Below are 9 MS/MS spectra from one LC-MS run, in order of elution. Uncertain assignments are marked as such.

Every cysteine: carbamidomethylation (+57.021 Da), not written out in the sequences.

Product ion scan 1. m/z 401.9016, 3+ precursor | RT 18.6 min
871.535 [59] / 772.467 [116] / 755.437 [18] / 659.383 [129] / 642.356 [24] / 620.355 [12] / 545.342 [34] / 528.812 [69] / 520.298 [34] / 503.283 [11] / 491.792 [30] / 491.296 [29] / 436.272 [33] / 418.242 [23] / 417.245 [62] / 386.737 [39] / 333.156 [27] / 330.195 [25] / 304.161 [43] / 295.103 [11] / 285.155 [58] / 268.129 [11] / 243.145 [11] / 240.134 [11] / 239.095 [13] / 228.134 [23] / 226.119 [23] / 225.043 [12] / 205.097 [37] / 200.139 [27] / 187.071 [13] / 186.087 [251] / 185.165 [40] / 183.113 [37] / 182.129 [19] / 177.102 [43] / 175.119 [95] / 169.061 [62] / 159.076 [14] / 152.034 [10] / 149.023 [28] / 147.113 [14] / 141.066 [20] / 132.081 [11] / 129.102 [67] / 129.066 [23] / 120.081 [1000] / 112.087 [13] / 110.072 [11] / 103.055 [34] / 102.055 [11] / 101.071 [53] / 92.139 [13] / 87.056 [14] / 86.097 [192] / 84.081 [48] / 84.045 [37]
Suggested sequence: FGQVINKLER (high, 99%)
Formula: C54H90N16O15
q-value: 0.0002
Protein: Tail assembly chaperone (RIL182_02237, C7GBZ8)
Observed mass: 1202.683 Da
Fragment assignments: 175.119 [y1+], 304.161 [y2+], 417.245 [y3+], 545.342 [y4+], 659.383 [y5+], 330.195 [y5++], 772.467 [y6+], 386.737 [y6++], 871.535 [y7+], 436.272 [y7++], 528.812 [y9++], 205.097 [b2+], 333.156 [b3+], 642.356 [y5-NH3+], 755.437 [y6-NH3+], 491.296 [y8-H2O++], 491.792 [y8-NH3++], 520.298 [y9-NH3++], 177.102 [a2+], 186.087 [internal GQ], 200.139 [internal QV-CO], 228.134 [internal QV], 243.145 [internal NK], 285.155 [internal GQV], 84.045 [imm. E-H2O], 84.081 [imm. K-NH3], 86.097 [imm. L/I], 87.056 [imm. N], 101.071 [imm. Q], 102.055 [imm. E], 112.087 [imm. R-NH3], 120.081 [imm. F]

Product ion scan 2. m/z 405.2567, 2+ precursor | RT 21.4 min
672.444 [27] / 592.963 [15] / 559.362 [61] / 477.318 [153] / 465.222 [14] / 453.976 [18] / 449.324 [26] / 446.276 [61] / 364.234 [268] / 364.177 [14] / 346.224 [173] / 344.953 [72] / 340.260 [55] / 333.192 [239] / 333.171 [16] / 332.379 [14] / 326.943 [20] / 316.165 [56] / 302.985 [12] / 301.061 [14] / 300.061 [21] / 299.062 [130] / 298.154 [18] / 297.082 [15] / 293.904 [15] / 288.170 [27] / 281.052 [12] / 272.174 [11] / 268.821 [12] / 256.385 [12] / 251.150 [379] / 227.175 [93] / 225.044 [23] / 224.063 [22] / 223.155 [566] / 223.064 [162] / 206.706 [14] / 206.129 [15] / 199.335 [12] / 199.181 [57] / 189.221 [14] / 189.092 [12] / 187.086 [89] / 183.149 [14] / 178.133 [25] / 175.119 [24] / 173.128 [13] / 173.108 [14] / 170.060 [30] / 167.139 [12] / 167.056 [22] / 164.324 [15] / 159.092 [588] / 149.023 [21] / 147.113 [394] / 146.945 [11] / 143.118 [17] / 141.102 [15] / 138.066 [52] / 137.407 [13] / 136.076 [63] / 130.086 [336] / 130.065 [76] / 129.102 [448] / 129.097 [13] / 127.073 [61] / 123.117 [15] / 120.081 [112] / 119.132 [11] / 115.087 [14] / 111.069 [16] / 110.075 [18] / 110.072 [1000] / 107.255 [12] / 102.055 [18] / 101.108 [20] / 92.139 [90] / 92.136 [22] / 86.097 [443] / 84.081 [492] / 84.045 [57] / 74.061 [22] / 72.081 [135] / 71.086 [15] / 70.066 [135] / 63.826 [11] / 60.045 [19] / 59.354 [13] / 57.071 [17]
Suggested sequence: LHLLSAR (medium, 75%)
Observed mass: 808.499 Da
Fragment assignments: 175.119 [y1+], 333.192 [y3+], 446.276 [y4+], 559.362 [y5+], 251.150 [b2+], 364.234 [b3+], 477.318 [b4+], 316.165 [y3-NH3+], 346.224 [b3-H2O+], 223.155 [a2+], 449.324 [a4+], 199.181 [internal LL-CO], 227.175 [internal LL], 60.045 [imm. S], 86.097 [imm. L/I], 110.072 [imm. H]

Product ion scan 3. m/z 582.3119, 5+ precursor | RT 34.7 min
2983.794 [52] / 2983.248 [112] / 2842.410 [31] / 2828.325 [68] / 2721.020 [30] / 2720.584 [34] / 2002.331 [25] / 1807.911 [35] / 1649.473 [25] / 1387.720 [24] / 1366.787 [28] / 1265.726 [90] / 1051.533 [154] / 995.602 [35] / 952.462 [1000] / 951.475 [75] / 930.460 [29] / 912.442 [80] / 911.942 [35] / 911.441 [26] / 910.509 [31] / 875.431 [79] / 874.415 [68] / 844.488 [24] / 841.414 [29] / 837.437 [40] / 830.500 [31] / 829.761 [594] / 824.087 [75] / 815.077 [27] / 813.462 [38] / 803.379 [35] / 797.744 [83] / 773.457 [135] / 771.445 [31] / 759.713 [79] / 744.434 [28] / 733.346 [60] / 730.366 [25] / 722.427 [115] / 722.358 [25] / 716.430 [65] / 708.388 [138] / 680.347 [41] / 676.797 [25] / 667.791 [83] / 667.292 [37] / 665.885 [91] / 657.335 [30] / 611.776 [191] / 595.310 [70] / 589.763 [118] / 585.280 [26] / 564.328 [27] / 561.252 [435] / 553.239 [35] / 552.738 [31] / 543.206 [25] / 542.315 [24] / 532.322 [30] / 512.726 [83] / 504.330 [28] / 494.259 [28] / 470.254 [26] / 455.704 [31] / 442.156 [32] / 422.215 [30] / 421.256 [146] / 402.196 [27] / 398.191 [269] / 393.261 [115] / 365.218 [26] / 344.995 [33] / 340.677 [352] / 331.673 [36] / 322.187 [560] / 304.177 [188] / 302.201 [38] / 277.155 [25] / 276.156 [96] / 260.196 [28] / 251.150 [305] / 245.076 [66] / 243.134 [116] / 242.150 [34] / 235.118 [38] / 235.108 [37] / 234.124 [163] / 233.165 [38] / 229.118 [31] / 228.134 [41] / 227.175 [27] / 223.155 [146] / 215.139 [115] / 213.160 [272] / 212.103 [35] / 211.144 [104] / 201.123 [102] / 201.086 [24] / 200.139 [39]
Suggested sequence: VALHPLLEGRPFILETPNDDEGYRR (high, 98%)
Formula: C130H203N37O39
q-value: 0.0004
Protein: Probable endonuclease 4 (nfo, C7GAJ4)
Observed mass: 2906.523 Da
Fragment assignments: 276.156 [y4++], 680.347 [y5+], 340.677 [y5++], 398.191 [y6++], 455.704 [y7++], 512.726 [y8++], 561.252 [y9++], 611.776 [y10++], 911.441 [y15++], 759.713 [y19+++], 829.761 [y21+++], 421.256 [b4+], 665.885 [b12++], 722.427 [b13++], 331.673 [y5-H2O++], 552.738 [y9-NH3++], 667.292 [y11-H2O++], 393.261 [a4+], 322.187 [internal ALH], 442.156 [internal PNDD], 553.239 [y9-NH3++ isotope], 911.942 [y15++ isotope]
Probable second peptide in the scan: NHAVYFAAVGGAGALLSK (3+), giving 422.215 [b4+], 585.280 [b5+], 716.430 [y8+], 803.379 [b7+], 874.415 [b8+]

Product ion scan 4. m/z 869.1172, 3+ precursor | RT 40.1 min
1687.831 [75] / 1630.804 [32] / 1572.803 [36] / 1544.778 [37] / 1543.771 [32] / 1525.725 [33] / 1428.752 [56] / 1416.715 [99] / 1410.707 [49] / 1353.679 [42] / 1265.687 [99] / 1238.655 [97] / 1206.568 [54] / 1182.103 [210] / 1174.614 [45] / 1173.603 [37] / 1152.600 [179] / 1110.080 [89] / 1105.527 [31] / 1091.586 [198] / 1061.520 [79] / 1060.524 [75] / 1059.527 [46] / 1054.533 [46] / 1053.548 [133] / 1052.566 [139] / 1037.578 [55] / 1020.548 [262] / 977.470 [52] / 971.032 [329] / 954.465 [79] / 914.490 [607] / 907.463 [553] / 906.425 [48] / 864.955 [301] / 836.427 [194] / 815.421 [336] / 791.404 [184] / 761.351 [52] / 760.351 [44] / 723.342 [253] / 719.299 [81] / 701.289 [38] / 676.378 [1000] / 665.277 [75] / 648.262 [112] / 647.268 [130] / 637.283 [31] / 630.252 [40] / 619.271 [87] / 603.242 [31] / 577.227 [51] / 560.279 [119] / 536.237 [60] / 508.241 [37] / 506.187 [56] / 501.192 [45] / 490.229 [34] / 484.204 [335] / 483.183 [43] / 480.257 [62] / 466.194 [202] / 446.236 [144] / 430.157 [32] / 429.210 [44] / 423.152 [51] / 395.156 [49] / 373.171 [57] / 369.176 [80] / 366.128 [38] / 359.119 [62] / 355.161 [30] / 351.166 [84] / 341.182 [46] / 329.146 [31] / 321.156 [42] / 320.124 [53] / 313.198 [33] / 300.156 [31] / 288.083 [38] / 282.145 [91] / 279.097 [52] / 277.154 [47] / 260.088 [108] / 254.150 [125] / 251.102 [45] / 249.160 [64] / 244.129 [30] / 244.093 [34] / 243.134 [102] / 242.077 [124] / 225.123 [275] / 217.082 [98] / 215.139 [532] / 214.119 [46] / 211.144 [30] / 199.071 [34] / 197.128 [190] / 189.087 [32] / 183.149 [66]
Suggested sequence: ELGSDYIVVGRPITQADDPVAAYR (high, 99%)
Formula: C115H181N31O38
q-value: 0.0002
Protein: Orotidine 5'-phosphate decarboxylase (pyrF, C7GD17)
Observed mass: 2604.330 Da
Fragment assignments: 480.257 [y4+], 676.378 [y6+], 791.404 [y7+], 906.425 [y8+], 977.470 [y9+], 1105.527 [y10+], 1206.568 [y11+], 1416.715 [y13+], 1572.803 [y14+], 815.421 [y15++], 864.955 [y16++], 914.490 [y17++], 971.032 [y18++], 1052.566 [y19++], 1110.080 [y20++], 1182.103 [y22++], 1238.655 [y23++], 243.134 [b2+], 300.156 [b3+], 665.277 [b6+], 321.156 [y2-NH3+], 225.123 [b2-H2O+], 282.145 [b3-H2O+], 369.176 [b4-H2O+], 484.204 [b5-H2O+], 647.268 [b6-H2O+], 760.351 [b7-H2O+], 1054.533 [b20-H2O++], 215.139 [a2+], 637.283 [a6+], 183.149 [internal PI-CO], 197.128 [internal PV], 211.144 [internal PI], 242.077 [internal GSD-H2O], 249.160 [internal YI-CO], 251.102 [internal DY-CO], 260.088 [internal GSD], 277.154 [internal YI], 279.097 [internal DY], 313.198 [internal VGR], 366.128 [internal SDY], 373.171 [internal LGSD], 423.152 [internal GSDY], 430.157 [internal QADD]

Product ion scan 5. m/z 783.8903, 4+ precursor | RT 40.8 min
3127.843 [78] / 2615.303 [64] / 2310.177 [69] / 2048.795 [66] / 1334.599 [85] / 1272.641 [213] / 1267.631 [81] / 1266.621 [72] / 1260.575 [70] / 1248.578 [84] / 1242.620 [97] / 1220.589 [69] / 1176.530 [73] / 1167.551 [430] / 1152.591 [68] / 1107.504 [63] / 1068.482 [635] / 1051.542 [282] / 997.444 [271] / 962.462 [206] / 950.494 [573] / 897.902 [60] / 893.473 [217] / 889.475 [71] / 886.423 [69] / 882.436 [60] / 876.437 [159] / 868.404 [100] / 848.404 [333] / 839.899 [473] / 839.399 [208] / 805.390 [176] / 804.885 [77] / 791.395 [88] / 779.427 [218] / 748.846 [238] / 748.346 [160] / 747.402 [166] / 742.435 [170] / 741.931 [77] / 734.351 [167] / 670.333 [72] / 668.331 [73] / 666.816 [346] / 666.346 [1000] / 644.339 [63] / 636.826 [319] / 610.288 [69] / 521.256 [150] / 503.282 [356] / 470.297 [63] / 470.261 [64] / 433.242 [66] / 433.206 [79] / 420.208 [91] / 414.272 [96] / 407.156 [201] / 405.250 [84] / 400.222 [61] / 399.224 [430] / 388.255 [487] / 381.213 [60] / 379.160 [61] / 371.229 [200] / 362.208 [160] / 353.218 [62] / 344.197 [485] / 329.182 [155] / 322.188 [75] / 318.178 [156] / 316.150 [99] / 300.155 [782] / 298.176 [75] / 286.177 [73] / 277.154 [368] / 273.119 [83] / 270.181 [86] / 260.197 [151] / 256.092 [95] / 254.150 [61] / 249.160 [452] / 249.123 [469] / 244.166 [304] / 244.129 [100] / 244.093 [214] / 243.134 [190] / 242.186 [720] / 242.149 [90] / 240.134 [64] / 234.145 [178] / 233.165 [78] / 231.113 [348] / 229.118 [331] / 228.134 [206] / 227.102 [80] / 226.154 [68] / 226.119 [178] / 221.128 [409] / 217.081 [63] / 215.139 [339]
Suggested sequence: FTLAGKEFHEGDYISIDGTTGNIYDGAIK (high, 99%)
Formula: C141H210N34O47
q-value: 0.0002
Protein: Pyruvate, phosphate dikinase (ppdK, A0AAQ2UFV3)
Observed mass: 3131.532 Da
Fragment assignments: 260.197 [y2+], 388.255 [y4+], 503.282 [y5+], 666.346 [y6+], 779.427 [y7+], 893.473 [y8+], 950.494 [y9+], 1051.542 [y10+], 1152.591 [y11+], 249.123 [b2+], 362.208 [b3+], 433.242 [b4+], 747.402 [b7+], 666.816 [b12++], 748.346 [b13++], 804.885 [b14++], 848.404 [b15++], 962.462 [b17++], 242.186 [y2-H2O+], 371.229 [y4-NH3+], 381.213 [y7-H2O++], 231.113 [b2-H2O+], 344.197 [b3-H2O+], 839.399 [b15-H2O++], 839.899 [b15-NH3++], 221.128 [a2+], 405.250 [a4+], 242.149 [internal LAG], 244.093 [internal DGA], 273.119 [internal TGN], 286.177 [internal TLA], 316.150 [internal SID], 407.156 [internal YDGA], 748.846 [b13++ isotope]

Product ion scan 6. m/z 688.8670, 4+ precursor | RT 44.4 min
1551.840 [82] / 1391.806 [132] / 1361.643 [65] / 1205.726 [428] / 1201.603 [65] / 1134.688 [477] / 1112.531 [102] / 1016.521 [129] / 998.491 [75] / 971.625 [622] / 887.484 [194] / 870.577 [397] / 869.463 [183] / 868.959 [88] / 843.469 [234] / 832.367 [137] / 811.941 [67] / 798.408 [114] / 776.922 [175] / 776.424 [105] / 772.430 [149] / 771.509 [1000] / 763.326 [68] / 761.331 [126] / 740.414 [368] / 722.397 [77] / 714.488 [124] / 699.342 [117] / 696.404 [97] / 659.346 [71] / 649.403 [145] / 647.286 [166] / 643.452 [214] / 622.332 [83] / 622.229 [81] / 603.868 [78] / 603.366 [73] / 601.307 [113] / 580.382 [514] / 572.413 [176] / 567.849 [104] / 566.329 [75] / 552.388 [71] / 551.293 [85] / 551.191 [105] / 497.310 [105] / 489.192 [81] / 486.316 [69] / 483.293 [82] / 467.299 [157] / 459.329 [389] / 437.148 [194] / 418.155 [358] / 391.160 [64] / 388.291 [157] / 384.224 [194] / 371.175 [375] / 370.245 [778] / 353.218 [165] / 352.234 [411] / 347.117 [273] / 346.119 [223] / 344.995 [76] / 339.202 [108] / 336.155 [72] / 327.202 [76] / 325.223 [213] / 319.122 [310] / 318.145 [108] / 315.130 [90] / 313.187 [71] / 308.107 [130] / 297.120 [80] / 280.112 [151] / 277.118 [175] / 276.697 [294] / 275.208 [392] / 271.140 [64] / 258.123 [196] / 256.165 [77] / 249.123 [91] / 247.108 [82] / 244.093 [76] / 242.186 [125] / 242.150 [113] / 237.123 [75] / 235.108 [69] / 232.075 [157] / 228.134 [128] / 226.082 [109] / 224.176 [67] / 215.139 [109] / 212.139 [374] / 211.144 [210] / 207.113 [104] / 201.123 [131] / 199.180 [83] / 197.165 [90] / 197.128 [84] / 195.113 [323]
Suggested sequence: KIQPICFENACWAYTVGAAIAIKK (high, 99%)
Formula: C126H198N32O33S2
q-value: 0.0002
Protein: GGGtGRT protein (RIL182_01792, C7GFG3)
Observed mass: 2751.439 Da
Fragment assignments: 275.208 [y2+], 388.291 [y3+], 459.329 [y4+], 572.413 [y5+], 643.452 [y6+], 714.488 [y7+], 771.509 [y8+], 870.577 [y9+], 971.625 [y10+], 486.316 [y10++], 1134.688 [y11+], 567.849 [y11++], 1205.726 [y12+], 603.366 [y12++], 1391.806 [y13+], 696.404 [y13++], 1551.840 [y14+], 776.424 [y14++], 811.941 [y15++], 868.959 [y16++], 242.186 [b2+], 370.245 [b3+], 467.299 [b4+], 580.382 [b5+], 740.414 [b6+], 887.484 [b7+], 1016.521 [b8+], 1201.603 [b10+], 601.307 [b10++], 1361.643 [b11+], 224.176 [b2-H2O+], 352.234 [b3-H2O+], 353.218 [b3-NH3+], 722.397 [b6-H2O+], 552.388 [a5+], 201.123 [internal TV], 207.113 [internal AY-CO], 211.144 [internal PI], 226.082 [internal EN-H2O], 228.134 [internal VGA], 232.075 [internal AC], 235.108 [internal AY], 242.150 [internal IQ], 244.093 [internal EN], 249.123 [internal FE-CO], 256.165 [internal AAI], 258.123 [internal WA], 277.118 [internal FE], 280.112 [internal CF-CO], 297.120 [internal ENA-H2O], 308.107 [internal CF], 313.187 [internal GAAI], 315.130 [internal ENA], 318.145 [internal AYT-H2O], 319.122 [internal CW-CO], 327.202 [internal AAIA], 336.155 [internal AYT], 339.202 [internal IQP], 346.119 [internal NAC], 347.117 [internal CW], 371.175 [internal PIC], 391.160 [internal FEN], 418.155 [internal ACW], 437.148 [internal CFE], 489.192 [internal ACWA], 551.191 [internal CFEN], 647.286 [internal PICFE], 761.331 [internal PICFEN], 603.868 [y12++ isotope], 776.922 [y14++ isotope]

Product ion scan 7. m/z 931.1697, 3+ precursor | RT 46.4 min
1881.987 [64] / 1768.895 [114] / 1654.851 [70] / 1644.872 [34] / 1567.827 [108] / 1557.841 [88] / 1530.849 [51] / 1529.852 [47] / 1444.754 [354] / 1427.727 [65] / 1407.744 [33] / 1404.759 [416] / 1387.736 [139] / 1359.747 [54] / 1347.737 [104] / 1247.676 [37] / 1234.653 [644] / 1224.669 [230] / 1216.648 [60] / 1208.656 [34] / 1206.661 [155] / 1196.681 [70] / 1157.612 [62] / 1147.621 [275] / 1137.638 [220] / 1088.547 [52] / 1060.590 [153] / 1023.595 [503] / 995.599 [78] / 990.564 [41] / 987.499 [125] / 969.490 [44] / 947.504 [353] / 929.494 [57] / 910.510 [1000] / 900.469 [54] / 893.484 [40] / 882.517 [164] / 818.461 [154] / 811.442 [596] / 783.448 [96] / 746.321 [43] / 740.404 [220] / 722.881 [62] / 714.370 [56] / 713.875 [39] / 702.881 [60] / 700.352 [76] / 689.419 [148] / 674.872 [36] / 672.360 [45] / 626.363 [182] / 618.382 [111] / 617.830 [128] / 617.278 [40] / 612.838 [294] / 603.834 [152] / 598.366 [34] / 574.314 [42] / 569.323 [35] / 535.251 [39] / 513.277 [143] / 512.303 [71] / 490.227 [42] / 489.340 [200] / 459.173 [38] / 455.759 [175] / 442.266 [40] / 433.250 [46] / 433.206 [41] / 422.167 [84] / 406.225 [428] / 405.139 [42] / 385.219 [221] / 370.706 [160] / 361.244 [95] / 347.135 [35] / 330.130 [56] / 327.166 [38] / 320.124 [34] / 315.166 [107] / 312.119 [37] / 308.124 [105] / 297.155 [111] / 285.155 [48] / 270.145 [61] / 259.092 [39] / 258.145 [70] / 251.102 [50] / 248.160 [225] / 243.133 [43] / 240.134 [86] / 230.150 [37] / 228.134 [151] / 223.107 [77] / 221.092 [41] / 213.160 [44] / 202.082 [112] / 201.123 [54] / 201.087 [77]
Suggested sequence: RIDQINAVLNSYGISSIEEAEKITK (high, 99%)
Formula: C121H203N33O42
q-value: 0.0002
Protein: GGGtGRT protein (RIL182_01792, C7GFG3)
Observed mass: 2790.487 Da
Fragment assignments: 248.160 [y2+], 361.244 [y3+], 489.340 [y4+], 618.382 [y5+], 689.419 [y6+], 818.461 [y7+], 947.504 [y8+], 1060.590 [y9+], 1147.621 [y10+], 574.314 [y10++], 1234.653 [y11+], 617.830 [y11++], 1347.737 [y12+], 1404.759 [y13+], 702.881 [y13++], 1567.827 [y14+], 1654.851 [y15+], 1768.895 [y16+], 1881.987 [y17+], 385.219 [b3+], 513.277 [b4+], 626.363 [b5+], 740.404 [b6+], 370.706 [b6++], 811.442 [b7+], 406.225 [b7++], 910.510 [b8+], 455.759 [b8++], 1023.595 [b9+], 512.303 [b9++], 1137.638 [b10+], 569.323 [b10++], 1224.669 [b11+], 612.838 [b11++], 1387.736 [b12+], 1444.754 [b13+], 722.881 [b13++], 1557.841 [b14+], 1644.872 [b15+], 230.150 [y2-H2O+], 929.494 [y8-H2O+], 1216.648 [y11-H2O+], 893.484 [b8-NH3+], 1206.661 [b11-H2O+], 603.834 [b11-H2O++], 1427.727 [b13-NH3+], 713.875 [b13-H2O++], 714.370 [b13-NH3++], 598.366 [a5+], 783.448 [a7+], 882.517 [a8+], 995.599 [a9+], 1196.681 [a11+], 1529.852 [a14+], 201.087 [internal EA], 201.123 [internal IS], 202.082 [internal NS], 213.160 [internal VL], 221.092 [internal YG], 223.107 [internal SY-CO], 228.134 [internal IN], 240.134 [internal EK-H2O], 243.133 [internal IE], 251.102 [internal SY], 258.145 [internal EK], 259.092 [internal EE], 285.155 [internal NAV], 297.155 [internal LNS-H2O], 308.124 [internal SYG], 312.119 [internal EEA-H2O], 315.166 [internal LNS], 330.130 [internal EEA], 422.167 [internal NSYG], 442.266 [internal AEKI], 459.173 [internal EEAE], 1530.849 [a14+ isotope]

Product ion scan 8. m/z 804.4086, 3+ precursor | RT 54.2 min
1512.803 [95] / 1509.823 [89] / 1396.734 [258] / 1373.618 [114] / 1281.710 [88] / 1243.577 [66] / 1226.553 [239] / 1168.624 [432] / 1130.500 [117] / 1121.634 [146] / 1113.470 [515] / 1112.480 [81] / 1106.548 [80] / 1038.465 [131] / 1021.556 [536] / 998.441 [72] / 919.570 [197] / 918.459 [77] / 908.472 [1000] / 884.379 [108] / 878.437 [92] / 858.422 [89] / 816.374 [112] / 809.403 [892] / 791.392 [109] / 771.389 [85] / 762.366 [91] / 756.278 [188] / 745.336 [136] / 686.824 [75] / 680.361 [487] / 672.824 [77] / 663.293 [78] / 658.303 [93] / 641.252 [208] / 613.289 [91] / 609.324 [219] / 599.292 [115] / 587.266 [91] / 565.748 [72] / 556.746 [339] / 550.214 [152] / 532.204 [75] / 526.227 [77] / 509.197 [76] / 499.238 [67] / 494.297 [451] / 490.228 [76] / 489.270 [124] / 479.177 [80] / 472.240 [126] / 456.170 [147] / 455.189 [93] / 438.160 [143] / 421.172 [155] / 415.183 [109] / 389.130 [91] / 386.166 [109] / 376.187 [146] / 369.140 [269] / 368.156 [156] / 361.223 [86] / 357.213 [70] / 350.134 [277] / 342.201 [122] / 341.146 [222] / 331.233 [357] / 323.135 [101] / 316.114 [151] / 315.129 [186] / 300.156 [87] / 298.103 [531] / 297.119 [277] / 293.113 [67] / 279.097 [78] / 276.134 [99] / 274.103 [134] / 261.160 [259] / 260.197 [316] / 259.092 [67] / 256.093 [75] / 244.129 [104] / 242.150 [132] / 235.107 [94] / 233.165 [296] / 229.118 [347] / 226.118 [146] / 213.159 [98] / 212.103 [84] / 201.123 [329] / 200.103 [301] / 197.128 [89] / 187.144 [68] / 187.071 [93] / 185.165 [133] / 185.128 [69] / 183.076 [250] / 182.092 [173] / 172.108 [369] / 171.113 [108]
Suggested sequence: QADASADDKIDIFLVEADYALK (high, 99%)
Formula: C107H167N25O38
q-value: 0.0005
Observed mass: 2410.204 Da
Fragment assignments: 260.197 [y2+], 331.233 [y3+], 494.297 [y4+], 609.324 [y5+], 680.361 [y6+], 809.403 [y7+], 908.472 [y8+], 1021.556 [y9+], 1168.624 [y10+], 1281.710 [y11+], 1396.734 [y12+], 1509.823 [y13+], 1106.548 [y20++], 200.103 [b2+], 315.129 [b3+], 386.166 [b4+], 1130.500 [b11+], 565.748 [b11++], 1243.577 [b12+], 791.392 [y7-H2O+], 182.092 [b2-H2O+], 183.076 [b2-NH3+], 297.119 [b3-H2O+], 298.103 [b3-NH3+], 368.156 [b4-H2O+], 369.140 [b4-NH3+], 455.189 [b5-H2O+], 456.170 [b5-NH3+], 526.227 [b6-H2O+], 641.252 [b7-H2O+], 756.278 [b8-H2O+], 884.379 [b9-H2O+], 998.441 [b10-NH3+], 1112.480 [b11-H2O+], 1113.470 [b11-NH3+], 556.746 [b11-H2O++], 1226.553 [b12-NH3+], 613.289 [b12-H2O++], 1373.618 [b13-NH3+], 686.824 [b13-H2O++], 172.108 [a2+], 185.128 [internal AL], 185.165 [internal LV-CO], 187.071 [internal AD], 201.123 [internal ID-CO], 213.159 [internal LV], 229.118 [internal ID], 233.165 [internal IF-CO], 235.107 [internal YA], 244.129 [internal DK], 256.093 [internal DAS-H2O], 261.160 [internal IF], 274.103 [internal DAS], 279.097 [internal DY], 300.156 [internal VEA], 316.114 [internal EAD], 342.201 [internal IDI], 350.134 [internal ADY], 357.213 [internal DKI], 376.187 [internal DIF], 389.130 [internal SADD], 415.183 [internal VEAD], 421.172 [internal ADYA], 472.240 [internal DDKI], 479.177 [internal EADY], 489.270 [internal IDIF]

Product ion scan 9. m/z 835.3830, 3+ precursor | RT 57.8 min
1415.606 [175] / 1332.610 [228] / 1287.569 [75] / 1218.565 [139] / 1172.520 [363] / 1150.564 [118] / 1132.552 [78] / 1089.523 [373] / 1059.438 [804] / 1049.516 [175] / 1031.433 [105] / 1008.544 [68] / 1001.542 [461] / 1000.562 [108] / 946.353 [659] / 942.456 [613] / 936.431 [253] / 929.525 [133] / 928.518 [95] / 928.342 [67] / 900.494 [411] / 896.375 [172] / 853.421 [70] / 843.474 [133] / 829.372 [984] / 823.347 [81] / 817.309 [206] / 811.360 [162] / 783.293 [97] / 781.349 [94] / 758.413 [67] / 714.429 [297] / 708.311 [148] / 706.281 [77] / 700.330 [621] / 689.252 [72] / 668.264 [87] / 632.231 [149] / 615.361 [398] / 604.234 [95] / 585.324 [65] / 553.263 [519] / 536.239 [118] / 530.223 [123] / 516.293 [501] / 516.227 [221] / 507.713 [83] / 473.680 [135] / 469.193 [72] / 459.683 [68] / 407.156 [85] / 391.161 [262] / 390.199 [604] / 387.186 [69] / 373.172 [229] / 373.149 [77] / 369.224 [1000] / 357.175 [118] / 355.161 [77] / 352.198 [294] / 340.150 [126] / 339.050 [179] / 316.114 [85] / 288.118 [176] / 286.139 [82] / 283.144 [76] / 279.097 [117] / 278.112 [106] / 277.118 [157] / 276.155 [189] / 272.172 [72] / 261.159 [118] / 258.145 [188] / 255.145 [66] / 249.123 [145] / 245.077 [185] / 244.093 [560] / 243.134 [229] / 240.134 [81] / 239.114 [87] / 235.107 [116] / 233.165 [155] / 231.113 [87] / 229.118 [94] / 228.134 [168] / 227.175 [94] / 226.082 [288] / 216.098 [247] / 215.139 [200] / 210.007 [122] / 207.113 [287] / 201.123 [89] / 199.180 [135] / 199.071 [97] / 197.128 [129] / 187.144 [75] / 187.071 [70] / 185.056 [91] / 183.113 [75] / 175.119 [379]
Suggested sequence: YDDTHGQELINEFIEFYNEK (high, 99%)
Formula: C113H158N26O39
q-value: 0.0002
Observed mass: 2503.127 Da
Fragment assignments: 276.155 [y2+], 390.199 [y3+], 553.263 [y4+], 700.330 [y5+], 829.372 [y6+], 942.456 [y7+], 1089.523 [y8+], 1218.565 [y9+], 1332.610 [y10+], 279.097 [b2+], 632.231 [b5+], 689.252 [b6+], 817.309 [b7+], 946.353 [b8+], 473.680 [b8++], 1059.438 [b9+], 530.223 [b9++], 1172.520 [b10+], 1415.606 [b12+], 708.311 [b12++], 258.145 [y2-H2O+], 373.172 [y3-NH3+], 536.239 [y4-NH3+], 811.360 [y6-H2O+], 928.342 [b8-H2O+], 604.234 [a5+], 357.175 [internal INE], 373.149 [internal NEF-H2O], 391.161 [internal NEF], 407.156 [internal YNE]

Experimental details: The sample was taken from Roseburia intestinalis L1-82. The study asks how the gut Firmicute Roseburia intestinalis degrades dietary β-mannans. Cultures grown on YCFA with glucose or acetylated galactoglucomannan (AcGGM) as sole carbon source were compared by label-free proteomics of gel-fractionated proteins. Mid-exponential cultures; bead-beating lysis, TCA precipitation, SDS-PAGE cut into five slices, in-gel tryptic digestion, C18 ZipTip desalting; nanoLC-MS/MS on Q Exactive; MaxQuant label-free quantification. Sample details: strain: L1-82; genome: PRJNA30005; medium: YCFA with 0.5% acetylated galactoglucomannan; time: mid-exponential phase. Proteolysis: trypsin. Instrument: Q Exactive, HCD.